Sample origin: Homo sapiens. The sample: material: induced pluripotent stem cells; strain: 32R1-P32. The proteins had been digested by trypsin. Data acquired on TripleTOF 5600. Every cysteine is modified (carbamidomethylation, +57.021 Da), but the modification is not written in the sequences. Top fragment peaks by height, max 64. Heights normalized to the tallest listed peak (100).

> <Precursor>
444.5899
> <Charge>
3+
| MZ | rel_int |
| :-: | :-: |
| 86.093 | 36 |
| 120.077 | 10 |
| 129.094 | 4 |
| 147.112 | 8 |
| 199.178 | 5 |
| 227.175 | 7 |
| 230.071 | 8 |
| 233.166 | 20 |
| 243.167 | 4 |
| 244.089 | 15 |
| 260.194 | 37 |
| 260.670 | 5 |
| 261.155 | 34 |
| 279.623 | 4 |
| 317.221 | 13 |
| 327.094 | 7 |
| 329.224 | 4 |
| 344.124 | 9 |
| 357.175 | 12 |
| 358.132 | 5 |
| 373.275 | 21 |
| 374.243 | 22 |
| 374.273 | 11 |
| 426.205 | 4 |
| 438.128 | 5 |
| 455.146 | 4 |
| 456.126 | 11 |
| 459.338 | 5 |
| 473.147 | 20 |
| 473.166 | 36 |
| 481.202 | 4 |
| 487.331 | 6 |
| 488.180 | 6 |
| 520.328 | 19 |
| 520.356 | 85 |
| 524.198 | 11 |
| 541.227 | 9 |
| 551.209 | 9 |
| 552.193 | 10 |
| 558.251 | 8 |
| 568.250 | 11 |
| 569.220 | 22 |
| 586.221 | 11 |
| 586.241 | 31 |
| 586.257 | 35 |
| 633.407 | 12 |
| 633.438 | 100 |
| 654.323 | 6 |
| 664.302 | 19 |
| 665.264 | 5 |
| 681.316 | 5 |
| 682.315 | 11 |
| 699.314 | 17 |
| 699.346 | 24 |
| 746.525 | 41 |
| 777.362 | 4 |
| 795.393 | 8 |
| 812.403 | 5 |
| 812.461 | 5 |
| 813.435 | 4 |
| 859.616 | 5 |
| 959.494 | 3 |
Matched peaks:
147.112	y1 +K
260.194	y2 +L
373.275	y3 +I
520.356	y4 +F
633.438	y5 +L
317.221	y5^2
746.525	y6 +L
859.616	y7 +L
344.124	b3 +DNN
473.166	b4 +E
586.241	b5 +L
699.346	b6 +L
812.403	b7 +L
959.494	b8 +F
243.167	y2-17
327.094	b3-17
455.146	b4-18
568.250	b5-18
569.220	b5-17
681.316	b6-18
682.315	b6-17
795.393	b7-17
227.175	internal-LL
374.243	internal-LLF
487.331	internal-LLLF
Possible sequences:
- DNNELLLFILK - 99%
Elemental formula: C62H102N14O18 | Precursor error: -1.3 ppm | Intensity explained: 56% | Bond coverage: 8 of 10 | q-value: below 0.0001 | Observed mass: 1330.748 Da